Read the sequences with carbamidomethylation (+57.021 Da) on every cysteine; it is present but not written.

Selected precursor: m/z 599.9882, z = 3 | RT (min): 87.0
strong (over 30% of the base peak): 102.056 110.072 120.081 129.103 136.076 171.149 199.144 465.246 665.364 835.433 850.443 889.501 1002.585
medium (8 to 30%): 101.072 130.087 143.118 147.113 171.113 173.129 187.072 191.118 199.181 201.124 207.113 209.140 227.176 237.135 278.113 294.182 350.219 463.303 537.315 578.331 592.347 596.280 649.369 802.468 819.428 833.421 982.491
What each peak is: y(1) +K (147.11); y(2) +F (294.18); y(4) +GN (465.25); y(5) +L (578.33); y(6) +S (665.36); y(8) +GQ (850.44); b(2) +HV (237.14); b(3) +L (350.22); b(4) +L (463.30); b(5) +E (592.35); b(6) +G (649.37); b(8) +EG (835.43); y(1)-H2O (129.10); y(1)-NH3 (130.09); y(8)-NH3 (833.42); a(2) (209.14); internal GL-CO (143.12); internal GL (171.11); internal SL-CO (173.13); internal EG (187.07); internal LL-CO (199.18); internal SL (201.12); internal LL (227.18); Q immonium (101.07); E immonium (102.06); H immonium (110.07); F immonium (120.08)
Candidate peptides: {"HVLLEGEGLGQSLGNFK": "firm"}
Calculated monoisotopic mass: 1796.9421 Da; Error: +0.4 ppm; Explained intensity: 64%; Source protein: Tripartite motif-containing protein 29 (TRIM29, Q14134)

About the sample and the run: Species sampled: Homo sapiens. Recorded for this sample: material: saliva; clinical group: healthy; fraction: 1. Fragmentation was carried out by HCD.